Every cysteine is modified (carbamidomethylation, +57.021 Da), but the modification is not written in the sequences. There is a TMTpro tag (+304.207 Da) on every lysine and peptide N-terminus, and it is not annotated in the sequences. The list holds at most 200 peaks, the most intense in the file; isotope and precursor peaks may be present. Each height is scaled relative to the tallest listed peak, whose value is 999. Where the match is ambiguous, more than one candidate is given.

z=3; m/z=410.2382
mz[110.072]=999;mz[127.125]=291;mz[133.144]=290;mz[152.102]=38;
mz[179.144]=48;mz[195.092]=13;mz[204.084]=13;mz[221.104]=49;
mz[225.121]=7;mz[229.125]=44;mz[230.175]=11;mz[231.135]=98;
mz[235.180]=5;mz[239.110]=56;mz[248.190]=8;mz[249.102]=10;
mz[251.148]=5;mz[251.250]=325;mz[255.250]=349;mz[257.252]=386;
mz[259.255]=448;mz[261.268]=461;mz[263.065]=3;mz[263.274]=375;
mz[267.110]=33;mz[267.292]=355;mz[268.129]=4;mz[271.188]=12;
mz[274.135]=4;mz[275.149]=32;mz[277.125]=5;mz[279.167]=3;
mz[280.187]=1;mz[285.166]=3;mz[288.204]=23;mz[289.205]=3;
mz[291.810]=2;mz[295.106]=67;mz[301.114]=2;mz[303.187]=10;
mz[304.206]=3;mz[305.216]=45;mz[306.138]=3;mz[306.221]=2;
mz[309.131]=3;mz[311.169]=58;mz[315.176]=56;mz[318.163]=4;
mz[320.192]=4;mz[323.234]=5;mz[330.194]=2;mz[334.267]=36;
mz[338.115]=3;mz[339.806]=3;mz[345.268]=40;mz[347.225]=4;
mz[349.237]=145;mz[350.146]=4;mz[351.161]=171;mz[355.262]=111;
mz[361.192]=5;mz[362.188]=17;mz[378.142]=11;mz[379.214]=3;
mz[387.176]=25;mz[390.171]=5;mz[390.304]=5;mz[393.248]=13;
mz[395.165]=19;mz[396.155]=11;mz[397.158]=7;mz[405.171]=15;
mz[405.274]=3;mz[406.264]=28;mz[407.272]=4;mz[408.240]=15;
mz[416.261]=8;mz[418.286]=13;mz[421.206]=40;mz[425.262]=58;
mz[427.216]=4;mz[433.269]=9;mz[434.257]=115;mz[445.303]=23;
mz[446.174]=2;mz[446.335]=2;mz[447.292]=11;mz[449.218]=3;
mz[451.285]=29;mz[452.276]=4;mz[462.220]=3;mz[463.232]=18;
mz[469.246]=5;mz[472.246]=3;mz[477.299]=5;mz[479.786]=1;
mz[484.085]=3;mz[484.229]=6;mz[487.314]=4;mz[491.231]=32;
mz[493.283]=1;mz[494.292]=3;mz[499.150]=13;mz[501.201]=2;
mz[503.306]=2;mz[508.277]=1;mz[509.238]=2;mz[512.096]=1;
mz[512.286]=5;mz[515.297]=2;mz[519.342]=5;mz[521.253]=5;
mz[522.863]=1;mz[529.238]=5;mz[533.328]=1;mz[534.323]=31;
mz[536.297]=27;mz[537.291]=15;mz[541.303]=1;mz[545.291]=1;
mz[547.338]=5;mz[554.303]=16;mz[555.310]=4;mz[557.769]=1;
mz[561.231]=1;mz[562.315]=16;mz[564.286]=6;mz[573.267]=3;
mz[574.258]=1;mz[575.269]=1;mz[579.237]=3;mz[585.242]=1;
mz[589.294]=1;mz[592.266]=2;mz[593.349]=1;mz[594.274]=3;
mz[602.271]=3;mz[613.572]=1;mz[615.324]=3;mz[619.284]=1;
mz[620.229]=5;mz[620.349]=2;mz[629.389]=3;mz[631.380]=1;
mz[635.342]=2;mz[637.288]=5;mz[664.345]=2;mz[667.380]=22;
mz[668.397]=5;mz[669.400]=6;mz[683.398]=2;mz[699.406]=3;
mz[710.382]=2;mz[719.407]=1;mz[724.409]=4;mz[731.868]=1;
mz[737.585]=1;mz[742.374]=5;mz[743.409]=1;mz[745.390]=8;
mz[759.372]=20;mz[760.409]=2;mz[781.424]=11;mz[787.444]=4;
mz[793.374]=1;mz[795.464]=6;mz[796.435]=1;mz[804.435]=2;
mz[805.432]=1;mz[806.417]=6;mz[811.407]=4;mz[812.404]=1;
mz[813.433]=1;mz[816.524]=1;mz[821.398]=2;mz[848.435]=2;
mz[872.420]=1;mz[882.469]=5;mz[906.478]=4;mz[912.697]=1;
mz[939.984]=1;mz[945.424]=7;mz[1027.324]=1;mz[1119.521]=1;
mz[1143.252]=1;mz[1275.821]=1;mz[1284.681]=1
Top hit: EQLEHIR 90%
Monoisotopic mass: 1227.6896 Da; Error: +2.6 ppm; Neutral mass: 1227.693 Da; Stretches of unproven order: I6-R7
Fragment annotation:
m/z 110.072: imm(H)
m/z 127.125: reporter
m/z 133.144: reporter
m/z 288.204: y2+
m/z 289.205: y2+ iso1
m/z 305.216: tag ion
m/z 306.221: tag ion iso1
m/z 406.264: a1+
m/z 408.240: y3-NH3+
m/z 425.262: y3+
m/z 434.257: b1+
m/z 534.323: a2+
m/z 536.297: y4-H2O+
m/z 545.291: b2-NH3+
m/z 554.303: y4+
m/z 555.310: y4+ iso1
m/z 562.315: b2+
m/z 804.435: b4+
m/z 805.432: b4+ iso1

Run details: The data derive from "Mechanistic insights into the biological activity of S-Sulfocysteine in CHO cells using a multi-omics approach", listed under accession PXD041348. Organism: Cricetulus griseus. Experimental condition: run type: fraction series; strain: CHO-K1 GS; material: cells; extract: tryptic peptides, high pH reversed-phase fraction; fraction: fraction 1. The peptides result from digestion with trypsin. The mass spectrometer used for acquisition was timsTOF Pro.